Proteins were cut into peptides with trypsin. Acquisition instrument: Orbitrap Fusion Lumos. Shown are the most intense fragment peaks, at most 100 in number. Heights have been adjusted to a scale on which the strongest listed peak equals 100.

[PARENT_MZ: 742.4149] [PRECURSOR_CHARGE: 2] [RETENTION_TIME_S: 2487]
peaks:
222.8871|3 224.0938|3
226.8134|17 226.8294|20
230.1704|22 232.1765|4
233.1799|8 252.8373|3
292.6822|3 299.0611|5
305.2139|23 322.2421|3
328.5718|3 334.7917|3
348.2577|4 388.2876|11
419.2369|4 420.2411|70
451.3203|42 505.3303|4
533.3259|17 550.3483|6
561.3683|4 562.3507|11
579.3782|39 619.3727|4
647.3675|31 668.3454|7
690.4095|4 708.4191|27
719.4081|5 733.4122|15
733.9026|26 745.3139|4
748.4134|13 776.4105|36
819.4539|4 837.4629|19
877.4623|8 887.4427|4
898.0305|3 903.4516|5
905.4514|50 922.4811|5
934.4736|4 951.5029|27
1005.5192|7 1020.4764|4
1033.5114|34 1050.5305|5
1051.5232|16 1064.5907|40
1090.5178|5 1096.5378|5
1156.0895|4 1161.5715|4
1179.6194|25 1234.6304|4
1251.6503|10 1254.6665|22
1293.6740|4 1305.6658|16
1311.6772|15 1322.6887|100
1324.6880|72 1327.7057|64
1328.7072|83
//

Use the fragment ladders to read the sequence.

At charge 2+, a precursor m/z of 742.4149 gives a neutral mass of 1482.815 Da.

y ladder, starting at 19.018 for water plus a proton, read from the C-terminus:
y1 451.3203: +432.3025 = K(+304.21)
y2 579.3782: +128.0579 = Q
y3 708.4191: +129.0409 = E
y4 837.4629: +129.0438 = E
y5 951.5029: +114.0400 = N
y6 1064.5907: +113.0878 = L/I
Spacing between the final y ion and MH+: 419.23 = D with the terminal +304.21

b ladder (N-terminus first), start = proton (1.007):
b1 420.2411: +419.2338 = D with the terminal +304.21
b2 533.3259: +113.0848 = L/I
b3 647.3675: +114.0416 = N
b4 776.4105: +129.0430 = E
b5 905.4514: +129.0409 = E
b6 1033.5114: +128.0600 = Q
What remains between the final b ion and the whole peptide (MH+, less water)? 432.30 = K(+304.21)

Peptide matched to the spectrum: [+304.2071]-DLNEEQK[+304.2071], computed mass 1482.818 Da. Telling L from I takes more than these masses.

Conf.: secure
Marked peaks:
mz,ion
451.3203,y1
579.3782,y2
708.4191,y3
837.4629,y4
419.2369,y4++
951.5029,y5
1064.5907,y6
420.2411,b1
533.3259,b2
647.3675,b3
776.4105,b4
905.4514,b5
1033.5114,b6
561.3683,y2-H2O
562.3507,y2-NH3
690.4095,y3-H2O
819.4539,y4-H2O
934.4736,y5-NH3
887.4427,b5-H2O
505.3303,a2
619.3727,a3
748.4134,a4
877.4623,a5
1005.5192,a6
733.4122,p-H2O++
733.9026,p-NH3++
305.2139,intact tag